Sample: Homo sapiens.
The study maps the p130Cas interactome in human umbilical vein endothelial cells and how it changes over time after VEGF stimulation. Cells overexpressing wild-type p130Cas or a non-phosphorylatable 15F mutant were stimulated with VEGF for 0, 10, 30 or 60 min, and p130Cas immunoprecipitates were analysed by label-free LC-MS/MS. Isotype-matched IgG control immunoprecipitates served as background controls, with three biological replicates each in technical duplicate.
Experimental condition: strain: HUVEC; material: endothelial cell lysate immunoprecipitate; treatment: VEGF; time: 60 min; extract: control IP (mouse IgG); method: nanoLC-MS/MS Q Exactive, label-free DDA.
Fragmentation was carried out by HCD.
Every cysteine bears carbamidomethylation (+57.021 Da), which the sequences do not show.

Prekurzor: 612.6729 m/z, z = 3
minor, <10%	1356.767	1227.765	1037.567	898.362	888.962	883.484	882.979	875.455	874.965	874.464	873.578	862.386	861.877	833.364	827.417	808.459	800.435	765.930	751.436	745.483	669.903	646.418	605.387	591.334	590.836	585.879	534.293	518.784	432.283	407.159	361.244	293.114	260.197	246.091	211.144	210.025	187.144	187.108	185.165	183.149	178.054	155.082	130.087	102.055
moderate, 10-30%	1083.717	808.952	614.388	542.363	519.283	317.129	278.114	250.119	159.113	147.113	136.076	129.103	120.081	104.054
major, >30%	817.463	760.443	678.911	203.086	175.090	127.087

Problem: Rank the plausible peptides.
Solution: AMNYEGSPIKVTLATLK 99%

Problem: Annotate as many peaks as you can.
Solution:
175.090 → a2
817.463 → y15²⁺
203.086 → b2
760.443 → y14²⁺
678.911 → y13²⁺
129.103 → y1-H2O
614.388 → y12²⁺
250.119 → int. NY-CO
808.952 → y15-NH3²⁺
147.113 → y1
542.363 → y10²⁺
1083.717 → y10
136.076 → Y immonium
317.129 → b3
278.114 → int. NY
104.054 → M immonium
745.483 → y7
646.418 → y6
130.087 → y1-NH3
246.091 → int. MN
260.197 → y2
183.149 → int. PI-CO
873.578 → y8
669.903 → y13-H2O²⁺
407.159 → int. NYE
1227.765 → y12
432.283 → y4
605.387 → y12-H2O²⁺
883.484 → y16²⁺ isotope
361.244 → y3
585.879 → y11²⁺
808.459 → y15-H2O²⁺
211.144 → int. PI
882.979 → y16²⁺
102.055 → E immonium
874.965 → y16-NH3²⁺ isotope
293.114 → int. YE
874.464 → y16-NH3²⁺
751.436 → y14-H2O²⁺

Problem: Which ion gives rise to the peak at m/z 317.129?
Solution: Ion b3 is the peak at m/z 317.129: the first 3 residues (AMN), charge 1+.